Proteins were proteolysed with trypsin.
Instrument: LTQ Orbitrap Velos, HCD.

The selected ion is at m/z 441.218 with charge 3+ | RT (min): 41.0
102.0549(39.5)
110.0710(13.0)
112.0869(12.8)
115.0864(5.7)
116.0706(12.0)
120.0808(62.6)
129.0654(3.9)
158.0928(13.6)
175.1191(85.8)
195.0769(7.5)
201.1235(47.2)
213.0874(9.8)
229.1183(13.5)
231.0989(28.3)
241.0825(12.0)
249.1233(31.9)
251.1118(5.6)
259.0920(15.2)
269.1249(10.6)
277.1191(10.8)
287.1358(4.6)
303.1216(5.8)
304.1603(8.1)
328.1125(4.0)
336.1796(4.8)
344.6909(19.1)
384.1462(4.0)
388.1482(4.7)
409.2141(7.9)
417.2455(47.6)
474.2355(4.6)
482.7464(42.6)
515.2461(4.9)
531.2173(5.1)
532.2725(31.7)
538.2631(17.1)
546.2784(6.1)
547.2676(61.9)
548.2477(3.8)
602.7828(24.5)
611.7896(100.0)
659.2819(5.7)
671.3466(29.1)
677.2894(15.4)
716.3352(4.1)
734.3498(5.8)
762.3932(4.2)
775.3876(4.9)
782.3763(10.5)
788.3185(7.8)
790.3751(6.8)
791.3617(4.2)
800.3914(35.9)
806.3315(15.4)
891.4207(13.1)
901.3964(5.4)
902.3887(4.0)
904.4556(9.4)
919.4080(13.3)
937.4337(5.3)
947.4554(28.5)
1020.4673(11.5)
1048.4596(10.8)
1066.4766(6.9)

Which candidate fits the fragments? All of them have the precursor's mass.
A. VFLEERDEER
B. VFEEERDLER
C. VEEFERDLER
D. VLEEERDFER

C
b and y ions matched in the spectrum: 4 for A, 9 for B, 11 for C and 3 for D.

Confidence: secure
Marked peaks: 611.7896 = y9^2, 175.1191 = y1, 120.0808 = Imm-F, 547.2676 = y8^2, 417.2455 = y3, 201.1235 = a2, 482.7464 = y7^2, 102.0549 = Imm-E, 800.3914 = y6-NH3, 249.1233 = EF-CO internal, 532.2725 = y4, 671.3466 = y5-NH3, 947.4554 = y7-NH3, 231.0989 = EE-CO internal, 602.7828 = y9-H2O^2, 344.6909 = y5^2, 538.2631 = y8-H2O^2, 259.0920 = EE internal, 158.0928 = y1-NH3, 229.1183 = b2, 112.0869 = Imm-R-NH3, 241.0825 = EE-H2O internal, 277.1191 = EF internal, 304.1603 = y2, 409.2141 = y6^2, 790.3751 = b6, 515.2461 = y4-NH3, 336.1796 = y5-NH3^2, 474.2355 = y7-NH3^2, 287.1358 = y2-NH3, 548.2477 = FERD internal